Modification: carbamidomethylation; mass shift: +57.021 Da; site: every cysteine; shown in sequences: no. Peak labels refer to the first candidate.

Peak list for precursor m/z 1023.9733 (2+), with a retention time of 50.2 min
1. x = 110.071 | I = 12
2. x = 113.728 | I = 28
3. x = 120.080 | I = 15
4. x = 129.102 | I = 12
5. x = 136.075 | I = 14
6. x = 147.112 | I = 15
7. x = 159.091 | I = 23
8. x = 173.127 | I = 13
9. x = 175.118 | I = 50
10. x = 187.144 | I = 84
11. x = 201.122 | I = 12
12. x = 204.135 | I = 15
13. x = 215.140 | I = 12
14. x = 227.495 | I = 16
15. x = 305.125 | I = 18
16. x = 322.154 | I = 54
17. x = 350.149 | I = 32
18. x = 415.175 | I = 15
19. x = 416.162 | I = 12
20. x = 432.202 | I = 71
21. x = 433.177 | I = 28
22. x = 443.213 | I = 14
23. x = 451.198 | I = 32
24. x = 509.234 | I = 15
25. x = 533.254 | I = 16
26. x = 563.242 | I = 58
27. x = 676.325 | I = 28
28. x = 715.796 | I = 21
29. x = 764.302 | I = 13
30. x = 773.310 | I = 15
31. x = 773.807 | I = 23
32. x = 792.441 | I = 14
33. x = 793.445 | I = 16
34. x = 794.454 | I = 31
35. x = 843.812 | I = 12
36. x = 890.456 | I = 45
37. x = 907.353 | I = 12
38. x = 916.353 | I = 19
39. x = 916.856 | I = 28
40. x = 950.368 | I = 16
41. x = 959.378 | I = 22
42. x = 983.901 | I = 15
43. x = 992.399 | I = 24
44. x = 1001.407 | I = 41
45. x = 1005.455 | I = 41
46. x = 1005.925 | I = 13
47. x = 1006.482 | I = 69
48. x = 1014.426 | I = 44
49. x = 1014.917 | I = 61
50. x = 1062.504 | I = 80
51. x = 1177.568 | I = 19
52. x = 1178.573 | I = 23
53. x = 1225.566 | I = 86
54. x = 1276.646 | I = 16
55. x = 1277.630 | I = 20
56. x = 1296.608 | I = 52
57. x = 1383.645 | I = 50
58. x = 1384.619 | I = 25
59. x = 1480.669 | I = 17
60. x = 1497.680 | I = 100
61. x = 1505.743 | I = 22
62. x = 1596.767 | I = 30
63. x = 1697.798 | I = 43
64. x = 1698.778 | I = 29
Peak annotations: y1 +R = 175.118, y3 +PC = 432.202, y4 +M = 563.242, y5 +I = 676.325, y7 +TI = 890.456, y9 +GD = 1062.504, y10 +Y = 1225.566, y11 +A = 1296.608, y12 +S = 1383.645, y13 +N = 1497.680, y15 +TV = 1697.798, b2 +WY = 350.149, b3 +T = 451.198, y3-17 = 415.175, y13-17 = 1480.669, a2 = 322.154, internal TV-28 = 173.127, internal TI-28 = 187.144, internal TV = 201.122, internal TI = 215.140, imm Y = 136.075, imm W = 159.091
Best hit: WYTVNSAYGDTIIMPCR
ID confidence: 99%
Modified residues: only the fixed ones
Monoisotopic mass: 2045.9339 Da
Explained intensity: 51%
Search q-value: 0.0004
Organism: Bos taurus
Precursor neutral mass: 2045.932 Da

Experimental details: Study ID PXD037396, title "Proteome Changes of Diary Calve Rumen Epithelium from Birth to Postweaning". Species of origin: Bos taurus. The sample: strain: Holstein; material: rumen epithelium. Digestion enzyme: trypsin. The instrument in this experiment was Q Exactive HF; ions were fragmented by HCD.